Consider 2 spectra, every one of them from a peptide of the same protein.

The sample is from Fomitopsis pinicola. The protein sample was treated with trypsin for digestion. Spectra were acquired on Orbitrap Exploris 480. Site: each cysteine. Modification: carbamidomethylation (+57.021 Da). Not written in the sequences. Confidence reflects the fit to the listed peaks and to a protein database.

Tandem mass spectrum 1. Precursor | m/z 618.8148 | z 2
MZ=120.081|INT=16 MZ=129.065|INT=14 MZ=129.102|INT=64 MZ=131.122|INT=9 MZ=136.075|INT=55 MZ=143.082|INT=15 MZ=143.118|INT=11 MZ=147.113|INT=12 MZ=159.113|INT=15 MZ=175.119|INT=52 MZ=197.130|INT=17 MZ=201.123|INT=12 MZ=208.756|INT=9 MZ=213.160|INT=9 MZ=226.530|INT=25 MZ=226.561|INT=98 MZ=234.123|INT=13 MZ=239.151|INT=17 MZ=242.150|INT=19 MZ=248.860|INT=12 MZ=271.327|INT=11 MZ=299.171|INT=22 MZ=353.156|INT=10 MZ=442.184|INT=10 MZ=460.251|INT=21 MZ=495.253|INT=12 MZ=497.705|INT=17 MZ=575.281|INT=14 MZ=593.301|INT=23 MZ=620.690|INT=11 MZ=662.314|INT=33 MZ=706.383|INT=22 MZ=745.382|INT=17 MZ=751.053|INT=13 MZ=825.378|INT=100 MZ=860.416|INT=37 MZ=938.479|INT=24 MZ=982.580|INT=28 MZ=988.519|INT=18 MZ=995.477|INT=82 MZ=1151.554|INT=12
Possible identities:
- AAVGIYSDAVDR, very high, 99%
Peak labels:
175.119: y1
460.251: y4
575.281: y5
662.314: y6
825.378: y7
995.477: y9
143.082: b2
242.150: b3
299.171: b4
136.075: immonium Y

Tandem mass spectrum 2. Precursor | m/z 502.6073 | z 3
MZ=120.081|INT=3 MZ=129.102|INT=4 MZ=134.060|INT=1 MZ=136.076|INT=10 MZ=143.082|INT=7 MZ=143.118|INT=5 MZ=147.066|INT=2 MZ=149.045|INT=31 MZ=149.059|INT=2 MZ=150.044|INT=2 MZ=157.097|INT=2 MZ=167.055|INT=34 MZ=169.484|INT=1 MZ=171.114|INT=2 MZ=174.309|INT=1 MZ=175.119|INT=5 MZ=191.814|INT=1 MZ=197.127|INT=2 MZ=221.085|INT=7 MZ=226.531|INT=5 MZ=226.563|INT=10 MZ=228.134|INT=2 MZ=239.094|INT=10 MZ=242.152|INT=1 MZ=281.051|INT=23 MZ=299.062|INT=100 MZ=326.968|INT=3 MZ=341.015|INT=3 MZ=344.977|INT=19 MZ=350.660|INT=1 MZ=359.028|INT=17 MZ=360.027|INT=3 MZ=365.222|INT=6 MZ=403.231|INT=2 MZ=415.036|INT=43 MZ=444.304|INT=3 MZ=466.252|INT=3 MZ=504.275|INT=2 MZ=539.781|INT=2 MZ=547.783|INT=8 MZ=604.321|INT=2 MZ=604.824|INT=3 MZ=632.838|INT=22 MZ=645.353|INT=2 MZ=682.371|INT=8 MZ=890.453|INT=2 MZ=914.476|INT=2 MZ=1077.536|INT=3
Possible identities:
- AAVGIYSDAVDRLR, very high, 99%
Peak labels:
175.119: y1
444.304: y3
365.222: y6(2+)
466.252: y8(2+)
547.783: y9(2+)
604.321: y10(2+)
632.838: y11(2+)
682.371: y12(2+)
143.082: b2
242.152: b3
914.476: y8-NH3
1077.536: y9-NH3
136.076: immonium Y
604.824: y10(2+)+i

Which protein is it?
aldehyde dehydrogenase (NAD(+)) (FOMPIDRAFT_1037244, S8E0X2, Fomitopsis schrenkii).

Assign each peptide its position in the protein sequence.
AAVGIYSDAVDR (365-376), AAVGIYSDAVDRLR (365-378).

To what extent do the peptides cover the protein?
3% of the sequence (14 out of 538 residues).